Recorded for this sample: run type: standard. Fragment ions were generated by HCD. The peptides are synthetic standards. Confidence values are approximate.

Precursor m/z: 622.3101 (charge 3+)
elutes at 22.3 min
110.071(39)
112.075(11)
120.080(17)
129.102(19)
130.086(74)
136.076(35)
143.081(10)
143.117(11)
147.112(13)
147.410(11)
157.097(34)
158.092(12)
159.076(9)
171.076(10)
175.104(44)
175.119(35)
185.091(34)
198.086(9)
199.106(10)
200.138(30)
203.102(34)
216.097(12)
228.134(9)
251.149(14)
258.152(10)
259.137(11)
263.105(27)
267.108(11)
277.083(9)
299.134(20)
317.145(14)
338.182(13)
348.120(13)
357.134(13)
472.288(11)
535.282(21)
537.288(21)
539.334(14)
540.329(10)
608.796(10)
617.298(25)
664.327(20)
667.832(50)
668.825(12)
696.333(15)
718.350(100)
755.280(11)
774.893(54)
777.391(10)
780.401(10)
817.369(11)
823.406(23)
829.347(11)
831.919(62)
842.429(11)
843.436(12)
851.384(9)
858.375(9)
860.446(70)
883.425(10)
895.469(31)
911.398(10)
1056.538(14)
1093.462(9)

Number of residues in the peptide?
Its length is 17 residues.

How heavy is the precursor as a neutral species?
M = (m/z − 1.00728) × 3 = 1863.908 Da.

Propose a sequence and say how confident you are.
TTNLTTC(+57.02)GRPVETASTR
Posterior probability: 99%

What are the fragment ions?
ion	m/z
y1-NH3	158.092
internal AS	159.076
y1	175.119
b2-H2O	185.091
internal TN-H2O	198.086
internal NL-CO	200.138
b2	203.102
internal TN	216.097
internal NL	228.134
y2-NH3	259.137
b3-H2O	299.134
b3	317.145
y5	535.282
y10++	537.288
y11-NH3++	608.796
y11++	617.298
y6	664.327
y12++	667.832
y13++	718.350
y14++	774.893
y15-NH3++	823.406
y15++	831.919
y8-H2O	842.429
y8	860.446
y10-NH3	1056.538

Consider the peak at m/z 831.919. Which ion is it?
Assignment for m/z 831.919: y15++, i.e. the last 15 residues (NLTTCGRPVETASTR), charge 2+.

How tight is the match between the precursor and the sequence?
Calculation gives m/z 622.3109, hence an error of -1.3 ppm.

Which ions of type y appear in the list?
y1, y5, y6, y8, y10, y11, y12, y13, y14 and y15.

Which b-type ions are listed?
b2 and b3.